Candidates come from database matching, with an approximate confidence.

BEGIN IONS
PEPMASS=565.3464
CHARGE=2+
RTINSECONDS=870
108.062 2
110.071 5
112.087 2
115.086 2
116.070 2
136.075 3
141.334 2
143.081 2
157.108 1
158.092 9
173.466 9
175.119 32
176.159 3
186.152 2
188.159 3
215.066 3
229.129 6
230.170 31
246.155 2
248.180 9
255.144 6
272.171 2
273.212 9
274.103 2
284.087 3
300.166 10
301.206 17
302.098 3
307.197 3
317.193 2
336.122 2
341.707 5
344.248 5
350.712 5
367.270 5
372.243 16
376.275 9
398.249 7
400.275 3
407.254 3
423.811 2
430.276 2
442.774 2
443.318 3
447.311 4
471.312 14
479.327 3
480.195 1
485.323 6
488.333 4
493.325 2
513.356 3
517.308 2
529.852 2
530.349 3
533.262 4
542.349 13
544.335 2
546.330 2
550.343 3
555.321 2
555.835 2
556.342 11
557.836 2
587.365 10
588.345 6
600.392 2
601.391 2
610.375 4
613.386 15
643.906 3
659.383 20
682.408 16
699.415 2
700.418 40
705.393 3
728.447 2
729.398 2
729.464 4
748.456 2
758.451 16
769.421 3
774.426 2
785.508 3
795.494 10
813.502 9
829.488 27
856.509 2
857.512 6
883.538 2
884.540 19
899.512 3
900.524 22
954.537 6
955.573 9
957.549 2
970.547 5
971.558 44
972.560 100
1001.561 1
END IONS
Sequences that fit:
1) [TMT6plex]-AAVAASIAAR: 99%
Monoisotopic mass: 1128.6818 Da | Explained intensity: 50% | Backbone bonds with an ion: 9 of 9 | Protein match: Uncharacterized protein (CTHT_0025280, G0S5X6) | Measured neutral mass: 1128.678 Da
Peak annotations:
- 175.119: y(1)+
- 246.155: y(2)+
- 317.193: y(3)+
- 430.276: y(4)+
- 517.308: y(5)+
- 588.345: y(6)+
- 659.383: y(7)+
- 758.451: y(8)+
- 829.488: y(9)+
- 301.206: b(1)+
- 372.243: b(2)+
- 471.312: b(3)+
- 542.349: b(4)+
- 613.386: b(5)+
- 700.418: b(6)+
- 813.502: b(7)+
- 884.540: b(8)+
- 955.573: b(9)+
- 157.108: y(1)-H2O+
- 158.092: y(1)-NH3+
- 229.129: y(2)-NH3+
- 300.166: y(3)-NH3+
- 682.408: b(6)-H2O+
- 795.494: b(7)-H2O+
- 273.212: a(1)+
- 344.248: a(2)+
- 443.318: a(3)+
- 785.508: a(7)+
- 556.342: parent-H2O++
- 115.086: int(AA-CO)
- 143.081: int(AA)
- 112.087: imm. R-NH3
- 230.170: whole tag
Probable co-eluting peptide: [TMT6plex]-GLLSQQPR, charge 2, m/z 564.34; its peaks: y(2)+ 272.171, b(2)+ 400.275, b(3)+ 513.356, b(4)+ 600.392, b(5)+ 728.447, b(6)+ 856.509

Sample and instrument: The analysed material came from Thermochaetoides thermophila. Sample details: strain: CGMCC 3.17990; material: mycelium; medium: CCM medium; time: 3 days growth; temperature: 30, 50 and 55 °C mixed in one TMT set; fraction: 9. Protease used: trypsin. MS2 spectra: HCD, acquired on Q Exactive Plus.